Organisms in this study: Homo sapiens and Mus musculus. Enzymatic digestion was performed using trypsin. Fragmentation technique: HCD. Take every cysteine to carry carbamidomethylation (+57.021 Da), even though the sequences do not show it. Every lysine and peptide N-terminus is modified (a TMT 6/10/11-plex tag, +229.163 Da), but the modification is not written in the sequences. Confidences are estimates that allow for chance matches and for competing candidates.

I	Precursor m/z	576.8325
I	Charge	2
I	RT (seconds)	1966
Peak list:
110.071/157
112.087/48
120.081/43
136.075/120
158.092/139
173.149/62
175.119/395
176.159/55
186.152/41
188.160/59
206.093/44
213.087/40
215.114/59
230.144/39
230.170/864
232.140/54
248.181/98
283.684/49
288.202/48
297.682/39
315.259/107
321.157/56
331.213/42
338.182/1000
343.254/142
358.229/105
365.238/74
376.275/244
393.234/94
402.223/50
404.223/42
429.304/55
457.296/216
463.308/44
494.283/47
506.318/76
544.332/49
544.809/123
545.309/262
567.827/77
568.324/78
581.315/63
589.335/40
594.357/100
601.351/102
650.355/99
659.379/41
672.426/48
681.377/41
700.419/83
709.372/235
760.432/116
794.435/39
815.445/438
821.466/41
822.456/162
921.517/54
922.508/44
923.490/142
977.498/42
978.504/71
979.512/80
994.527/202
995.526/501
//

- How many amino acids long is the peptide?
  It contains 8 residues.

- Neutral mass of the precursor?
  Evaluating 2 × (m/z − 1.00728) gives 1151.650 Da.

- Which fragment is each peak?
  - 230.170: tag ion
- 175.119: y1
- 709.372: b4
- 822.456: b5
- 158.092: y1-NH3
- 136.075: immonium Y
- 760.432: y7
- 393.234: b1
- 568.324: precursor-NH3++
- 567.827: precursor-H2O++
- 365.238: a1
- 581.315: b3
- 215.114: y2-NH3
- 921.517: b6
- 232.140: y2
- 112.087: immonium R-NH3
- 494.283: b2
- 331.213: y3
- 659.379: y6
- 681.377: a4

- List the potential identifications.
  YTSQIVGR [confident, 99%]